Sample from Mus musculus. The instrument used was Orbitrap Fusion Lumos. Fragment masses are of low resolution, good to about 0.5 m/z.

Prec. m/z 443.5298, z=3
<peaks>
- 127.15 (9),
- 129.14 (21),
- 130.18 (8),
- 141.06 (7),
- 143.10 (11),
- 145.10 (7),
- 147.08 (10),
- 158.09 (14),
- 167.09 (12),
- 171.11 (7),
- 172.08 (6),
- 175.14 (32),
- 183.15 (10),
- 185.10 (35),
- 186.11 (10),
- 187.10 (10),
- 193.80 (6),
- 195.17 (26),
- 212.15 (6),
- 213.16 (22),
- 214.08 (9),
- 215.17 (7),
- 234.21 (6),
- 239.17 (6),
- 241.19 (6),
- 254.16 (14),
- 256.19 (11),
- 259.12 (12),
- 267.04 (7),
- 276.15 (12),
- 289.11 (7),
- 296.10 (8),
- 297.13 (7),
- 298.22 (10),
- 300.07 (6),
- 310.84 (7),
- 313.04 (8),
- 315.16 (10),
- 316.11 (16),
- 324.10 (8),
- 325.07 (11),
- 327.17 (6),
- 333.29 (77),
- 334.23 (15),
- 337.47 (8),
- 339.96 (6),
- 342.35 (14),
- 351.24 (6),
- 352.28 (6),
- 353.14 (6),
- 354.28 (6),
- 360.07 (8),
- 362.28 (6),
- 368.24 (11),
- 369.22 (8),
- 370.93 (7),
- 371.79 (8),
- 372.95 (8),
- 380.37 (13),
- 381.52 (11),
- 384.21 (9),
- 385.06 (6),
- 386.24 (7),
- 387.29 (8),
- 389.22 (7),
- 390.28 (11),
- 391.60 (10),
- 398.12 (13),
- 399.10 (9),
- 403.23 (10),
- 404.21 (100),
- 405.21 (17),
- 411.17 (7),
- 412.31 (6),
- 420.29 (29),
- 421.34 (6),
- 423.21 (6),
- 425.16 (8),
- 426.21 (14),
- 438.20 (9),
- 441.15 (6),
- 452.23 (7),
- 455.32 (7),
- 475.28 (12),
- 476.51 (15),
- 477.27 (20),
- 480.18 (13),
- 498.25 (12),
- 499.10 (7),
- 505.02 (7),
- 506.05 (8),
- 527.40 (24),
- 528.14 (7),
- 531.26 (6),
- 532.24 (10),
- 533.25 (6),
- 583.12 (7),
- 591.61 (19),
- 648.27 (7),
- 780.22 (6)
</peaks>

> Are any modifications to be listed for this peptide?
Yes. To report: acetylation on the N-terminus and phosphorylation on Y3.

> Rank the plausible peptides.
(+42.01)-PLY(+79.97)EGLGSGGEK
Est. probability: 99%

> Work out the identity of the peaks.
147.08 is y1, 276.15 is y2, 333.29 is y3, 390.28 is y4, 477.27 is y5, 324.10 is y7 2+, 398.12 is b6 2+, 527.40 is b10 2+, 129.14 is y1-H2O, 315.16 is y3-H2O or y7-H2O 2+

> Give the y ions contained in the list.
y1, y2, y3, y4, y5 and y7.

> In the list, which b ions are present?
b6 and b10.

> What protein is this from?
Actin-related protein 10 (Actr10, Q9QZB7), residues 2 to 13.